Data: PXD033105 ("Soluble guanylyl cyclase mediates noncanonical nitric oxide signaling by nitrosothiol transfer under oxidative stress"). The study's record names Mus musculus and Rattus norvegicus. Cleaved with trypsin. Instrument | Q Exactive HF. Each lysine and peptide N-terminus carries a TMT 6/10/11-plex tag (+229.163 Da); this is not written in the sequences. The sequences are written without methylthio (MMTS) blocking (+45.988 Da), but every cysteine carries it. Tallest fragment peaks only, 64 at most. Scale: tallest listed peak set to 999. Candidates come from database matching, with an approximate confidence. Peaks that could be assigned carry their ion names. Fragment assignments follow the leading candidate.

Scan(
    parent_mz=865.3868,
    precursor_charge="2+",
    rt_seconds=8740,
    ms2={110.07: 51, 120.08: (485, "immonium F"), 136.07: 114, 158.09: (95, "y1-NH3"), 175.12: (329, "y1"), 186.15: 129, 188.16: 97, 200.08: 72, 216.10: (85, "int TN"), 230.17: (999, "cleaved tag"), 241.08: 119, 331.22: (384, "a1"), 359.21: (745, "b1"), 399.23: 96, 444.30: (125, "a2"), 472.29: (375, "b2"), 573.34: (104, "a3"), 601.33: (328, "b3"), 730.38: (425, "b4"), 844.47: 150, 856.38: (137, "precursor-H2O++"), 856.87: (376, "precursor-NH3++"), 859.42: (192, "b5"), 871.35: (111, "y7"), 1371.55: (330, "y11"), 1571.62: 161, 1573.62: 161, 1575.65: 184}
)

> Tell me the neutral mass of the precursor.
1728.759 Da = 2 × (m/z − 1.00728).

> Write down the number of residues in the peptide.
The peptide has 12 residues.

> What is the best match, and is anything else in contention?
ELEEETNAFNCR
Chance of being right: 0.99
Runners-up: n/a

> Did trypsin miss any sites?
No, none.

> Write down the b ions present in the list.
b1, b2, b3, b4 and b5.

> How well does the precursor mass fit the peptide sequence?
We calculate m/z 865.3898, so the error is -3.4 ppm.